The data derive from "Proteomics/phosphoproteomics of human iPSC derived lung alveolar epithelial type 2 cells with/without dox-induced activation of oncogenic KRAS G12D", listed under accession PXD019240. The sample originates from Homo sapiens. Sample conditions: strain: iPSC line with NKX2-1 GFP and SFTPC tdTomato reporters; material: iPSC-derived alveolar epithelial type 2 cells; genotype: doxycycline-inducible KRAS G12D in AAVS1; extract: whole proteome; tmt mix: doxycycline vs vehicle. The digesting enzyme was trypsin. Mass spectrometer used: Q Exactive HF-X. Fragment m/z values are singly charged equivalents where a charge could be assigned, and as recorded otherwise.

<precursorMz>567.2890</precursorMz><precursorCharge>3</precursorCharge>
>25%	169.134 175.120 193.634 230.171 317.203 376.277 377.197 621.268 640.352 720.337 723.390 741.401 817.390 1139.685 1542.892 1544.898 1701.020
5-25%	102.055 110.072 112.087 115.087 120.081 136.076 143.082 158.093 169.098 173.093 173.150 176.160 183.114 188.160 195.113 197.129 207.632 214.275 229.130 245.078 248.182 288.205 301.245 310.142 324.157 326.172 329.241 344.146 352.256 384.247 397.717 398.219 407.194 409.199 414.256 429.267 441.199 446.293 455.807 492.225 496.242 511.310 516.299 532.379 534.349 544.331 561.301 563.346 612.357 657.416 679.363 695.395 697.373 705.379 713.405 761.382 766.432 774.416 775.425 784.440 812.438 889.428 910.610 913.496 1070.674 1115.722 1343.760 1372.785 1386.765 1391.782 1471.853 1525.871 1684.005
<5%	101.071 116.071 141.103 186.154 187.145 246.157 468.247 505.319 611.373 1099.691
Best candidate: [+229.1629]-SPPETAAPVEDMAR
ID confidence: 99%
Elemental formula: C69[13C]4H119N18[15N]O25S | Theoretical neutral mass: 1698.8450 Da | Mass error: +0.1 ppm | Explained intensity: 45% | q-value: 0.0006 | Measured neutral mass: 1698.845 Da
Marked peaks: 230.171 -> cleaved tag, 817.390 -> y7, 723.390 -> b5-18, 640.352 -> b4, 175.120 -> y1, 377.197 -> y3, 621.268 -> y5, 317.203 -> b1, 741.401 -> b5, 720.337 -> y6, 492.225 -> y4, 511.310 -> b3, 812.438 -> b6, 441.199 -> internal PVED, 414.256 -> b2, 158.093 -> y1-17, 612.357 -> a4, 326.172 -> internal PVE, 496.242 -> internal PPETA, 102.055 -> Imm-E, 112.087 -> Imm-R-17, 229.130 -> y2-17, 784.440 -> a6, 324.157 -> internal PPE, 409.199 -> y7(2+), 344.146 -> internal VED, 713.405 -> a5, 246.157 -> y2